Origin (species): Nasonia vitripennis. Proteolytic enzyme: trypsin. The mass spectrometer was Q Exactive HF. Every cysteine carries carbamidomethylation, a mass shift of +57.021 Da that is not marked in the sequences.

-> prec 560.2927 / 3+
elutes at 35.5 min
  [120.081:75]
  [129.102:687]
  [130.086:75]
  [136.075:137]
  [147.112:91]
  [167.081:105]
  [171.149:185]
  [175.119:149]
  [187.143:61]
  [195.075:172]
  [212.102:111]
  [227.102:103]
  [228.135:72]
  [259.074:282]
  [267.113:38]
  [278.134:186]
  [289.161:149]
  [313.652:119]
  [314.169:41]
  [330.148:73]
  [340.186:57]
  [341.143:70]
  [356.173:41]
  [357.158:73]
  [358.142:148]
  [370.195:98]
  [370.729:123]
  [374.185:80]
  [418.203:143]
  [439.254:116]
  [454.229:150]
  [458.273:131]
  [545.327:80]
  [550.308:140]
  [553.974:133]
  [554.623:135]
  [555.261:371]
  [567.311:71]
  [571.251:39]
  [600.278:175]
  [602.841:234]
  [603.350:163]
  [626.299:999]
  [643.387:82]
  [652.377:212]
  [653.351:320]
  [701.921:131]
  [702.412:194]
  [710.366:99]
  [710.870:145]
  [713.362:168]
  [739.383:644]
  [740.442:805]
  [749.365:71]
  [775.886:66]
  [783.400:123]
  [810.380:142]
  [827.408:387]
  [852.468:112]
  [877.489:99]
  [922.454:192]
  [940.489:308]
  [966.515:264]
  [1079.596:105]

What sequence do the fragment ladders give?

A neutral mass of 1677.856 Da follows from the precursor at m/z 560.2927 with charge 3+.

y series, C-terminal residue first, counted from water plus a proton (19.018):
y1 175.119: +156.101 = R
y2 289.161: +114.042 = N
y3 418.203: +129.042 = E
y4 555.261: +137.058 = H
y5 626.299: +71.038 = A
y6 739.383: +113.084 = L/I
y7 852.468: +113.085 = L/I
y8 966.515: +114.047 = N
y9 1079.596: +113.081 = L/I
Gap between the last y ion and the whole peptide (MH+): 599.27 = a gap, not read here

b series | from N-terminus | start H+ (1.007):
b 374.185: +373.178 = a gap, not read here
b 600.278: +226.093 = a gap (could be E + P, in either order)
b 713.362: +113.084 = L/I
b 827.408: +114.046 = N
b 940.489: +113.081 = L/I

Together the steps give (373.178 Da)(226.093 Da)LNLLAHENR, with each open stretch written as its mass. L = Leu or Ile.

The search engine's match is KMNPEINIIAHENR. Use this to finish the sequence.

KMN accounts for the 373.178 gap (calc. 373.178).
PE accounts for the 226.093 gap (calc. 226.095).
Its calculated mass is 1677.862 Da, and the precursor gives 1677.856.

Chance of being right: 99%
Labelled peaks: 626.299 y5, 739.383 y6, 827.408 b7, 555.261 y4, 653.351 y11++, 940.489 b8, 966.515 y8, 278.134 y4++, 600.278 b5, 713.362 b6, 454.229 internal-NPEI, 289.161 y2, 175.119 y1, 710.870 y12++ isotope, 418.203 y3, 810.380 b7-NH3, 554.623 precursor-NH3+++, 313.652 y5++, 852.468 y7, 212.102 internal-NP, 1079.596 y9, 227.102 internal-PE, 710.366 y12++, 370.195 y6++, 374.185 b3, 357.158 b3-NH3, 228.135 internal-IN, 567.311 internal-PEINI, 341.143 internal-NPE, 775.886 y13++, 340.186 internal-PEI, 356.173 b3-H2O